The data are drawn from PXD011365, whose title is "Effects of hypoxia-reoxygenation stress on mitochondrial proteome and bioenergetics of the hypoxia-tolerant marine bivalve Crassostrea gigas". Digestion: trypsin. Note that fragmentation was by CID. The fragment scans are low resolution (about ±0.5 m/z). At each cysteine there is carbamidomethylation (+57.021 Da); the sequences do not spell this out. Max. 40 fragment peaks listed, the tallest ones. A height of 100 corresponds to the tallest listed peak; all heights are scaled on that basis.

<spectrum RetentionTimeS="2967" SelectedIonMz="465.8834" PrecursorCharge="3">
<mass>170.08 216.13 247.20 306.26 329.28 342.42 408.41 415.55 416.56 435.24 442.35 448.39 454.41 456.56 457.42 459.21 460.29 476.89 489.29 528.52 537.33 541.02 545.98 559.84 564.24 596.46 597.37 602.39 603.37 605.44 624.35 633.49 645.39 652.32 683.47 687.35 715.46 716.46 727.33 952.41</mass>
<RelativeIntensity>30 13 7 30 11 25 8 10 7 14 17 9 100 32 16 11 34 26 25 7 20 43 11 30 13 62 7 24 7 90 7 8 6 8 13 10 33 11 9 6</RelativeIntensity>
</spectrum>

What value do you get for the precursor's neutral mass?
The calculation (m/z − 1.00728) × 3 returns 1394.628 Da.

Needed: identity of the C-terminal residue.
Arginine, i.e. R.

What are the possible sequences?
WEKPQYEEMR - near certain

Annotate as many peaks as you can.
605.44 (y9^2); 596.46 (y9-18^2); 541.02 (y8^2); 460.29 (precursor-18^3); 306.26 (y2); 476.89 (y7^2); 602.39 (b9-18^2); 435.24 (y3); 564.24 (y4); 545.98 (b8^2); 727.33 (y5); 652.32 (b5-17); 952.41 (y7)

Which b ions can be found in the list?
b8.

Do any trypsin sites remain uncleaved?
No missed sites.

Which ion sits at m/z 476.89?
m/z: 476.89 | Ion: y7^2 | Description: the last 7 residues (PQYEEMR), charge 2+